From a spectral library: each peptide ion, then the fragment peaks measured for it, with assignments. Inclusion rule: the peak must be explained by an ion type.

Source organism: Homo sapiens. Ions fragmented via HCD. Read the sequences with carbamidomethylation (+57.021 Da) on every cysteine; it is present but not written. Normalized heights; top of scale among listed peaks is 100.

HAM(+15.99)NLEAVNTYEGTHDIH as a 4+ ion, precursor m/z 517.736
[110.0717, 32] = imm H
[136.0758, 20] = imm Y
[143.1180, 15] = internal AV-CO
[156.0769, 41] = y1
[171.1130, 6] = internal AV
[181.1082, 5] = a2
[188.1032, 7] = internal NT-CO
[198.0873, 6] = internal NT-H2O
[201.0869, 5] = internal EA
[209.1035, 23] = b2
[214.1185, 7] = internal VN
[216.0980, 12] = internal NT
[235.5946, 5] = b4++
[237.1235, 14] = internal TY-CO
[247.1073, 5] = internal TY-H2O
[251.1503, 6] = y2-H2O
[253.0935, 7] = internal HD
[265.1183, 8] = internal TY
[269.1608, 25] = y2
[292.1373, 10] = b5++
[338.1274, 5] = b3-H2O
[356.1385, 6] = b3
[366.1783, 5] = y3-H2O
[384.1886, 8] = y3
[395.6771, 6] = y7-H2O++
[406.1833, 9] = b4-CH4SO
[411.1627, 11] = internal GTHD
[442.1866, 11] = a4
[452.1711, 5] = b4-H2O
[470.1819, 100] = b4
[486.2159, 6] = y8++
[521.2465, 9] = y4
[536.7378, 6] = y9++
[555.2741, 5] = a5
[583.2663, 24] = b5
[584.7538, 6] = y10-H2O++
[585.2510, 11] = y10-NH3++
[648.3102, 5] = b6-CH4SO
[661.3027, 7] = y6-H2O
[679.3157, 20] = y6
[712.3087, 18] = b6
[783.3458, 13] = b7
[790.3497, 10] = y7-H2O
[808.3587, 11] = y7
[971.4212, 13] = y8
P(correct): 99%

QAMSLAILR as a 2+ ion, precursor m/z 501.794
[158.0928, 6] = y1-NH3
[172.1088, 14] = a2
[173.1292, 13] = internal SL-CO
[175.1196, 63] = y1
[182.0932, 65] = b2-H2O
[183.0771, 7] = b2-NH3
[191.0852, 9] = internal MS-CO
[200.1035, 11] = b2
[201.0705, 16] = internal MS-H2O
[201.1252, 10] = internal SL
[219.0803, 6] = internal MS
[271.1772, 17] = y2-NH3
[272.1638, 7] = internal SLA
[288.2037, 28] = y2
[313.1347, 10] = b3-H2O
[314.1175, 21] = b3-NH3
[331.1448, 6] = b3
[401.1496, 13] = b4-NH3
[401.2893, 27] = y3
[403.2003, 5] = internal AMSL
[472.3263, 100] = y4
[492.7886, 47] = parent-H2O++
[513.2525, 5] = b5-H2O
[584.2885, 11] = b6-H2O
[585.4108, 45] = y5
[672.4429, 92] = y6
[697.3737, 8] = b7-H2O
[803.4832, 90] = y7
[874.5250, 14] = y8
P(correct): 99%

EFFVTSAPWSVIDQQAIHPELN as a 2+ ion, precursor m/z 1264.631
[120.0814, 74] = imm F
[201.1239, 15] = internal VT
[219.1500, 11] = internal FV-CO
[227.1034, 10] = internal PE
[235.1198, 11] = internal HP
[247.1446, 16] = internal FV
[249.1241, 28] = a2
[256.1455, 12] = internal PW-CO
[277.1192, 78] = b2
[284.1404, 17] = internal PW
[295.1454, 17] = internal FF
[330.1835, 18] = internal FVT-H2O
[348.1920, 22] = internal FVT
[406.1773, 35] = b3-H2O
[424.1877, 70] = b3
[470.2402, 13] = internal PWSV
[472.2418, 36] = y4
[495.2619, 16] = a4
[505.2464, 15] = b4-H2O
[523.2578, 21] = b4
[583.3252, 11] = internal PWSVI
[591.2895, 26] = y5-H2O
[606.2939, 21] = b5-H2O
[609.3002, 47] = y5
[624.3042, 10] = b5
[693.3314, 28] = b6-H2O
[698.3535, 9] = internal PWSVID
[722.3843, 9] = y6
[764.3635, 29] = b7-H2O
[782.3742, 11] = b7
[793.4211, 19] = y7
[873.9430, 12] = y15++
[1032.5142, 22] = y9-NH3
[1049.5425, 20] = y9
[1164.5706, 30] = y10
[1376.7277, 13] = y12
[1463.7526, 23] = y13
[1729.8627, 23] = y15-NH3
[1746.8859, 100] = y15
[1817.9139, 11] = y16
[1904.9541, 11] = y17
[2006.0038, 11] = y18
P(correct): 99%

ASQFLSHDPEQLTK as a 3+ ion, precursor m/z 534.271
[101.0716, 87] = imm Q
[102.0555, 10] = imm E
[110.0719, 71] = imm H
[120.0813, 100] = imm F
[129.1027, 81] = y1-H2O
[130.0867, 43] = y1-NH3
[131.0820, 54] = a2
[141.0662, 14] = b2-H2O
[147.1131, 61] = y1
[159.0771, 41] = b2
[198.0881, 11] = internal SQ-H2O
[216.0989, 36] = internal SQ
[225.0990, 25] = internal SH
[230.1509, 12] = y2-H2O
[233.1651, 26] = internal FL-CO
[248.1623, 38] = y2
[253.0937, 23] = internal HD
[261.1592, 10] = internal FL
[269.1256, 12] = b3-H2O
[340.1255, 28] = internal SHD
[355.1608, 22] = internal PEQ
[453.2097, 10] = internal LSHD
[468.2467, 11] = internal PEQL
[484.2469, 24] = y8++
[489.3021, 9] = y4
[527.7634, 33] = y9++
[584.3068, 14] = y10++
[657.8404, 24] = y11++
[713.3615, 24] = y12-NH3++
[715.3994, 92] = y6
[830.4242, 34] = y7
[967.4924, 16] = y8
[1054.5182, 22] = y9
P(correct): 99%

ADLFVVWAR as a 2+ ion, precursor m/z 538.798
[120.0811, 25] = imm F
[158.0925, 5] = y1-NH3
[159.0767, 6] = a2
[159.0919, 8] = imm W
[171.1490, 2] = internal VV-CO
[175.1191, 26] = y1
[187.0715, 14] = b2
[199.1445, 2] = internal VV
[219.1492, 9] = internal FV-CO
[229.1286, 6] = y2-NH3
[233.1649, 23] = internal LF-CO
[246.1561, 11] = y2
[247.1430, 7] = internal FV
[258.1234, 5] = internal WA
[258.1603, 3] = internal VW-CO
[261.1599, 17] = internal LF
[272.1606, 6] = a3
[282.1451, 2] = b3-H2O
[286.1543, 5] = internal VW
[300.1554, 28] = b3
[346.2120, 3] = internal FVV
[357.1948, 3] = internal VWA
[360.2292, 4] = internal LFV
[376.1870, 5] = internal DLF
[385.2246, 3] = internal VVW
[415.2086, 16] = y3-NH3
[419.2286, 6] = a4
[432.2356, 35] = y3
[447.2226, 3] = b4
[456.2603, 2] = internal VVWA
[514.2776, 4] = y4-NH3
[531.3041, 89] = y4
[613.3486, 3] = y5-NH3
[630.3722, 100] = y5
[777.4406, 50] = y6
[890.5250, 6] = y7
P(correct): 99%

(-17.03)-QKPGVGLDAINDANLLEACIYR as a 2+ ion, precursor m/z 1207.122
[175.1189, 60] = y1
[240.1343, 31] = b2
[254.1500, 61] = internal PGV
[311.1714, 44] = internal PGVG
[337.1864, 15] = b3
[338.1823, 28] = y2
[357.1768, 20] = internal GLDA
[394.2089, 16] = b4
[424.2551, 55] = internal PGVGL
[451.2660, 15] = y3
[465.2815, 69] = a5
[493.2766, 100] = b5
[539.2822, 91] = internal PGVGLD
[550.2980, 20] = b6
[611.2963, 31] = y4
[635.3860, 28] = a7
[663.3822, 42] = b7
[682.3338, 91] = y5
[778.4093, 57] = b8
[811.3766, 66] = y6
[821.4490, 16] = a9
[849.4460, 34] = b9
[924.4608, 61] = y7
P(correct): 99%